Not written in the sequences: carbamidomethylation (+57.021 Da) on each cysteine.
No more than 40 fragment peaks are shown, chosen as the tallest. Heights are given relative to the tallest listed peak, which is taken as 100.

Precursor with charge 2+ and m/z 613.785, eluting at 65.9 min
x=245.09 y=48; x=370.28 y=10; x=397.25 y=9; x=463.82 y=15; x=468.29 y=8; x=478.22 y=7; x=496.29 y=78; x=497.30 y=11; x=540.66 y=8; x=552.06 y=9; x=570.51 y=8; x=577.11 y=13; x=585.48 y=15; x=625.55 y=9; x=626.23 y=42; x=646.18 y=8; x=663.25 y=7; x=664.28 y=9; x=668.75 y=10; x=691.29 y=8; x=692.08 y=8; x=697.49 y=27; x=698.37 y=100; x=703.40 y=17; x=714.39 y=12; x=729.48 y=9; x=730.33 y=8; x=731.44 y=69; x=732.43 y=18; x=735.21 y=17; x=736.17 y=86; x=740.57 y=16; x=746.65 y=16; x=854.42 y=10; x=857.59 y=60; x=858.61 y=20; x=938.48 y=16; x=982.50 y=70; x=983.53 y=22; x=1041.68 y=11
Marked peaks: 496.29 -> b5+, 982.50 -> b9+, 731.44 -> y6+, 245.09 -> y2+, 983.53 -> b9+ iso1, 732.43 -> y6+ iso1, 740.57 -> b7+, 714.39 -> y6-NH3+, 497.30 -> b5+ iso1, 854.42 -> b8+, 397.25 -> b4+, 468.29 -> a5+, 478.22 -> b5-H2O+
Match: AGHMVPFNQPE
Estimated probability: 0.99
Formula: C54H79N15O16S
Monoisotopic mass: 1225.5550 Da
Explained intensity: 40%
Bonds covered: 5 of 10
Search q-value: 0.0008
Protein: Carboxypeptidase Y (cpy1, O13849)
Position in protein: 976-986
Protein's organism: Schizosaccharomyces pombe
Measured neutral mass: 1225.555 Da
Residues whose order the peaks leave open: A1-M4, P6-F7, P10-E11

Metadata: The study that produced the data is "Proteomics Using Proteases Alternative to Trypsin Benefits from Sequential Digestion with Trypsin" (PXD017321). This sample is of Schizosaccharomyces pombe OY26 origin. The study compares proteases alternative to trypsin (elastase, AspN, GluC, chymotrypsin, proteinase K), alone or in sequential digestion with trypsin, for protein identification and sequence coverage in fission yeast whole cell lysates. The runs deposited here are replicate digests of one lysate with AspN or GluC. Sample details: strain: oy26; material: whole cell lysate; extract: in-gel digest with GluC. Digest: Glu-C. Fragment spectra were generated by CID and measured on LTQ Orbitrap Elite. The fragment scans are low resolution (about ±0.5 m/z).